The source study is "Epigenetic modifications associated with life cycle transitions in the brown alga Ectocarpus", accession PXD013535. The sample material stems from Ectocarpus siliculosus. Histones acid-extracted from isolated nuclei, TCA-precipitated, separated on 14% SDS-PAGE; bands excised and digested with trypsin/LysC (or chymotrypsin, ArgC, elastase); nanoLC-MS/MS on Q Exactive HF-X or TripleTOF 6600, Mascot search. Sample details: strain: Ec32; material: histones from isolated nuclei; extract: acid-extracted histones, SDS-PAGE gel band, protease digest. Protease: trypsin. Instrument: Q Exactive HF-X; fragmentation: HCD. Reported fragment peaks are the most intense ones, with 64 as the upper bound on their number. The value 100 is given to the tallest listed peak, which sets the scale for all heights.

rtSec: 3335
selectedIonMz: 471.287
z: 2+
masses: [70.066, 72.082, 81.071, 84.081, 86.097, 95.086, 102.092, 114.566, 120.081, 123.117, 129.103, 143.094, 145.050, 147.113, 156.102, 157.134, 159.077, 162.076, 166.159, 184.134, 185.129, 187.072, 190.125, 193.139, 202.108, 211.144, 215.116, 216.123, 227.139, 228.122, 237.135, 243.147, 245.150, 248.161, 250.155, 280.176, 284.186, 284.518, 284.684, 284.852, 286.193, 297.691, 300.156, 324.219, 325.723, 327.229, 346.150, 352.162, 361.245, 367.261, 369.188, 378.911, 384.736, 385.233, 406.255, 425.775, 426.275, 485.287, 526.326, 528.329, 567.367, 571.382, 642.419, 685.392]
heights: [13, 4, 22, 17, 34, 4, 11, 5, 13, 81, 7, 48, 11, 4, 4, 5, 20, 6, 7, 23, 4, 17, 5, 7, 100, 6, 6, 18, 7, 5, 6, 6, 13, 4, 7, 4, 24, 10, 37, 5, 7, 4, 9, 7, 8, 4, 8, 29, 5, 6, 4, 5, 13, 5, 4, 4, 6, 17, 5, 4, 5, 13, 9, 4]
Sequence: DALAPIITK (0.75); or none of these (0.25)
Neutral mass: 940.559 Da
Matched peaks:
- imm. P, 70.066
- imm. K-17, 84.081
- imm. L/I, 86.097
- y1-18, 129.103
- y1, 147.113
- a2, 159.077
- b2, 187.072
- y2, 248.161
- y5^2, 286.193
- b3, 300.156
- y3, 361.245
- y5, 571.382
- y6, 642.419